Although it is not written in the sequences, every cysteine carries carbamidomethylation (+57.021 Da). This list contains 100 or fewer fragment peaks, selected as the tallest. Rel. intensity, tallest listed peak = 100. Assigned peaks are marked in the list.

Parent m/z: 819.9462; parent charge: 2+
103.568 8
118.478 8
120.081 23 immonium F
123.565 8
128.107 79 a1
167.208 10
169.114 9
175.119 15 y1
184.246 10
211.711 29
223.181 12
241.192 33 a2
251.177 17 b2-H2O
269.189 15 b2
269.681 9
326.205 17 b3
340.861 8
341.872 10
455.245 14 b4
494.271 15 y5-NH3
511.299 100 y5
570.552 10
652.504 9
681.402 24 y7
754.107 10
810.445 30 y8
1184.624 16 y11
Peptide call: (ac)-LLGEFNLEGIPPAAR
ID confidence: 90%
Mods: acetylation on the N-terminus; Molecular formula: C75H119N19O22; Calculated monoisotopic mass: 1637.8777 Da; Explained intensity: 73%; Bond coverage: 7 of 14; Source protein: Chaperone protein DnaK (dnaK, Q0K757); Location: 454-468; Protein's organism: Cupriavidus necator; Order taken from the database: L1-L2, F5-L7, G9-I10, P11-A14

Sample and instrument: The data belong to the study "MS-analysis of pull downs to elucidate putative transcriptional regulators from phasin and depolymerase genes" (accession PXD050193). Derived from Cupriavidus necator H16. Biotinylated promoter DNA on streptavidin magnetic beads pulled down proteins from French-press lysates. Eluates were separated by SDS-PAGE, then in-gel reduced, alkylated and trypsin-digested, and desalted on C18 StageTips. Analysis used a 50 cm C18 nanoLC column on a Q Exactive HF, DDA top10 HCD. The sample: strain: Re2058/pCB113 (derived from H16); material: promoter pull-down eluate from crude protein extract; medium: mineral salts medium with canola oil and urea; treatment: promoter DNA pull-down. The protease used was trypsin. Measurements were performed with Q Exactive HF as the instrument. Where isotope peaks gave a fragment's charge, it was converted to its singly charged m/z.